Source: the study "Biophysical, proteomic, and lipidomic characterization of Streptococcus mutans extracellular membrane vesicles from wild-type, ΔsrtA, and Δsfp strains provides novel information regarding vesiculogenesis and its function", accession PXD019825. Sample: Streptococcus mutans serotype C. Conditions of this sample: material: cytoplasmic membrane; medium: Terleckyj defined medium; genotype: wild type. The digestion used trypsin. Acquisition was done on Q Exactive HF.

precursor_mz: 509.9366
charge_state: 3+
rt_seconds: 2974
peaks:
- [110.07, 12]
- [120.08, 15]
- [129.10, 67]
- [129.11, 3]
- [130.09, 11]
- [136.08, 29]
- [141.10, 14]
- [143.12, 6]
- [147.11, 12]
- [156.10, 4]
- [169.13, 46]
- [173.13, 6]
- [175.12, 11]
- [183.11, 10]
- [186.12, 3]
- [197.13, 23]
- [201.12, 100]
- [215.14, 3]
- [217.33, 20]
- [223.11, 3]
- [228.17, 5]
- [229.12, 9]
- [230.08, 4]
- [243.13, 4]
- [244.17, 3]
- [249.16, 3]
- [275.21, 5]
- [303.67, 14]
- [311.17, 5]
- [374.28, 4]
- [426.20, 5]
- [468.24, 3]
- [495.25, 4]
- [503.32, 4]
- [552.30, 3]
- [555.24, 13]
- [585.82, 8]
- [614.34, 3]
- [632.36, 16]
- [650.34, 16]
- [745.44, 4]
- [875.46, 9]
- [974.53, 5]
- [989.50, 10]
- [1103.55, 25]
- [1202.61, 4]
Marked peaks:
m/z 147.11: y1 +K
m/z 275.21: y2 +K
m/z 374.28: y3 +V
m/z 503.32: y4 +E
m/z 632.36: y5 +E
m/z 745.44: y6 +I
m/z 989.50: y8 +DE
m/z 1103.55: y9 +N
m/z 1202.61: y10 +V
m/z 650.34: y11++ +P
m/z 229.12: b2 +DL
m/z 129.10: y1-H2O
m/z 130.09: y1-NH3
m/z 614.34: y5-H2O
m/z 201.12: a2
m/z 311.17: int. PVN
m/z 426.20: int. PVND
m/z 555.24: int. PVNDE
First choice: DLPVNDEIEEVKK (secure, 99%)
Modifications: none | Elemental formula: C66H110N16O25 | Calculated monoisotopic mass: 1526.7828 Da | Error: +3.4 ppm | Explained intensity: 53% | Backbone bonds with an ion: 10 of 12 | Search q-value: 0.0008 | Source protein: Septation ring formation regulator EzrA (ezrA, Q8DTQ3) | Species: Streptococcus mutans | Measured neutral mass: 1526.788 Da | Specificity: one end was not made by the enzyme | Residues the ladder does not order: D1-L2, D6-E7